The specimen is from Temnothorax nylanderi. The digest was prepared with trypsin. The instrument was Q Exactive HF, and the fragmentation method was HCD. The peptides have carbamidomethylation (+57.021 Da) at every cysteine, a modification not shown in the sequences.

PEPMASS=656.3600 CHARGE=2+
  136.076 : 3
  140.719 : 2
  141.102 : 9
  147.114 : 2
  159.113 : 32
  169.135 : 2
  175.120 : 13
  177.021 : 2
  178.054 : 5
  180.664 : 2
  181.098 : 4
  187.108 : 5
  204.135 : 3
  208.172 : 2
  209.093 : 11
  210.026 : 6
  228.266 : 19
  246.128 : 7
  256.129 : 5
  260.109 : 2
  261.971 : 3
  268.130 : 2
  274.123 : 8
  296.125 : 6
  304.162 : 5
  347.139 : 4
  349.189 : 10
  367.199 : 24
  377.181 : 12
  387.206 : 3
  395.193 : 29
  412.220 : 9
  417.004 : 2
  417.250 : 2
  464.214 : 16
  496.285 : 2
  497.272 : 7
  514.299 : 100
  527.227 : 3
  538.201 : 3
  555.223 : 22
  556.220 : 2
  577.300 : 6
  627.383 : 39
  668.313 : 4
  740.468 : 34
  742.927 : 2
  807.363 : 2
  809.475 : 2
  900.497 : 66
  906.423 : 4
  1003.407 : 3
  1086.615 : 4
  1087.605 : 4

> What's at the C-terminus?
R, arginine.

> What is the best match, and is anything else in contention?
1. QPSVCLLPIER | very strong

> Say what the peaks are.
514.299 y4, 900.497 y7, 627.383 y5, 740.468 y6, 159.113 int. SV-CO, 395.193 b4-NH3, 555.223 b5-NH3, 175.120 y1, 209.093 b2-NH3, 412.220 b4, 274.123 int. CL, 246.128 int. CL-CO, 497.272 y4-NH3, 296.125 b3-NH3, 304.162 y2, 187.108 int. SV, 668.313 b6-NH3, 347.139 int. SVC, 387.206 int. CLL, 260.109 int. VC, 496.285 y4-H2O, 417.250 y3